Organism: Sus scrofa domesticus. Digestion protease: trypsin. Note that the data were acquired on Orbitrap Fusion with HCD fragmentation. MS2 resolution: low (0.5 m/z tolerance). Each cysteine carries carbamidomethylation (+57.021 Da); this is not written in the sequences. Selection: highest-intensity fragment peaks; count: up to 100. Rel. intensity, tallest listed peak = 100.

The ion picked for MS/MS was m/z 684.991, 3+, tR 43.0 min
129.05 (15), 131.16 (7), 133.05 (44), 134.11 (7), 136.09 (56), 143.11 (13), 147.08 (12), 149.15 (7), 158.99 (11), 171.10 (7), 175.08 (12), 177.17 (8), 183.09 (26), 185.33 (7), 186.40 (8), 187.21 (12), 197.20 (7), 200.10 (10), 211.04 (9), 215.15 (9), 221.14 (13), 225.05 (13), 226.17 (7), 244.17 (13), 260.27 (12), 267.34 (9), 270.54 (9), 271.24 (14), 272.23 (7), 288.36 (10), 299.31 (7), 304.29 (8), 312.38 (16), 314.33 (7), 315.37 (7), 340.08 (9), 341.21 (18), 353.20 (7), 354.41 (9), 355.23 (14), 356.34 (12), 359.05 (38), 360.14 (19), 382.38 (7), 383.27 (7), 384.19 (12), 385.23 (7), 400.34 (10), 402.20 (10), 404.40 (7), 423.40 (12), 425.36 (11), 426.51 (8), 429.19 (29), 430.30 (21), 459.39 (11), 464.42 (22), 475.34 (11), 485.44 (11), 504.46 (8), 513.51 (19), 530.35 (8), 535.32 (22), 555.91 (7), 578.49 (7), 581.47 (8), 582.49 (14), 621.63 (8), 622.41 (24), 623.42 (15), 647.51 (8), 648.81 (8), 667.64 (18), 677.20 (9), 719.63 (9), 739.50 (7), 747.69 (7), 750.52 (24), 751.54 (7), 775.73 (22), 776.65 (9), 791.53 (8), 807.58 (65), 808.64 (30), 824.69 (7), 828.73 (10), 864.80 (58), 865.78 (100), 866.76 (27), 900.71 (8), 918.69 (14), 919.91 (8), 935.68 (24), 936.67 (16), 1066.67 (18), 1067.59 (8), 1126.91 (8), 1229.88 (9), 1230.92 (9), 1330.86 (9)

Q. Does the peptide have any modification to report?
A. No modifications to list.

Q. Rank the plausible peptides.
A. AAQLEPITYMQGQSACER (0.99)

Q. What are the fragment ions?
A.
304.29 y2
464.42 y3
535.32 y4
622.41 y5
750.52 y6
807.58 y7
404.40 y7++
935.68 y8
1066.67 y9
1330.86 y11
513.51 b5
824.69 b8
582.49 a6
485.44 a5 or b9-H2O++
136.09 imm. Y
751.54 y6 13C
808.64 y7 13C
936.67 y8 13C
1067.59 y9 13C

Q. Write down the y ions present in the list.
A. y2, y3, y4, y5, y6, y7, y8, y9 and y11.

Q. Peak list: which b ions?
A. b5 and b8.

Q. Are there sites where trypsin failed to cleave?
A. It has none.